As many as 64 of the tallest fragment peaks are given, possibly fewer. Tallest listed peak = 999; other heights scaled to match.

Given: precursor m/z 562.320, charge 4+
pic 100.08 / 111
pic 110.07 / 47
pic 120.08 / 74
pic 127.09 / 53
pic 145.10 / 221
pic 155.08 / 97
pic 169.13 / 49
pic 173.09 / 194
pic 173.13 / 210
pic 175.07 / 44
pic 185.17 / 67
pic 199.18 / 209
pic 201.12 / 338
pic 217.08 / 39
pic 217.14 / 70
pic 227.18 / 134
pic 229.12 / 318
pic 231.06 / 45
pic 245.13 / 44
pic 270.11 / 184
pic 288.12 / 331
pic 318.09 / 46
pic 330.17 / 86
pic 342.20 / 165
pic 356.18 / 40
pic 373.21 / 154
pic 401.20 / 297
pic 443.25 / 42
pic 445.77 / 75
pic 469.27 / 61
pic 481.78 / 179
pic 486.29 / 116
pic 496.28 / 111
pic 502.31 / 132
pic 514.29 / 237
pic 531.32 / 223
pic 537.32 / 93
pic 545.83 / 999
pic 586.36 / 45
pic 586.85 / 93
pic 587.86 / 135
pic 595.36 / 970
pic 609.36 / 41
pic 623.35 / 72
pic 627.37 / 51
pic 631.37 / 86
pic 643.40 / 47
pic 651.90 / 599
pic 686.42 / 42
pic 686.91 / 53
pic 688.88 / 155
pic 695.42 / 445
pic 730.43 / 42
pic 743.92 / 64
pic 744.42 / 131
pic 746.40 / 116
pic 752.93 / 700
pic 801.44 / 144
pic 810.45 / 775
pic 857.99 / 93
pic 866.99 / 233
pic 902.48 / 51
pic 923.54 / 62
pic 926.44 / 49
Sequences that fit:
1. ATDLLLDDSLVSLFGNRRLK - 99%
Mods: none
Elemental formula: C99H168N28O31
Backbone bonds with an ion: 12 of 19
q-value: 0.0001
Protein match: Peroxiredoxin-5, mitochondrial (Prdx5, P99029)
Protein's organism: Mus musculus
Observed mass: 2245.251 Da
Assigned peaks: {"immonium F": 120.08, "a2": 145.10, "b2-H2O": 155.08, "b2": 173.09, "internal-SL-CO": 173.13, "internal-LL-CO": 199.18, "internal-SL": 201.12, "internal-TD": 217.08, "internal-LL": 227.18, "internal-DL": 229.12, "internal-DD": 231.06, "b3-H2O": 270.11, "b3": 288.12, "internal-DDS": 318.09, "internal-TDL": 330.17, "internal-DLL": 342.20, "a4": 373.21, "b4": 401.20, "internal-TDLL": 443.25, "y7(2+)": 445.77, "a5": 486.29, "b5-H2O": 496.28, "y8(2+)": 502.31, "b5": 514.29, "y9-NH3(2+)": 537.32, "y9(2+)": 545.83, "y10-H2O(2+)": 586.36, "y10-NH3(2+)": 586.85, "y10(2+)": 595.36, "b6-H2O": 609.36, "b6": 627.37, "y11-NH3(2+)": 643.40, "y11(2+)": 651.90, "y12-H2O(2+)": 686.42, "y12-NH3(2+)": 686.91, "y12(2+)": 695.42, "y13-H2O(2+)": 743.92, "y13-NH3(2+)": 744.42, "y13(2+)": 752.93, "y14-H2O(2+)": 801.44, "y14(2+)": 810.45, "y15-H2O(2+)": 857.99, "y15(2+)": 866.99, "y16(2+)": 923.54, "b9-H2O": 926.44}

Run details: Sampled organism(s): Mus musculus. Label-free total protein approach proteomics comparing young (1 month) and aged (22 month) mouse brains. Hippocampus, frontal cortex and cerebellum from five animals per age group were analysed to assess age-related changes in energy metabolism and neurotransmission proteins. Conditions of this sample: strain: C57BL/10J; extract: SDS lysate, MED FASP LysC and trypsin digest. Protease used: trypsin. The instrument in this experiment was Q Exactive HF; ions were fragmented by HCD.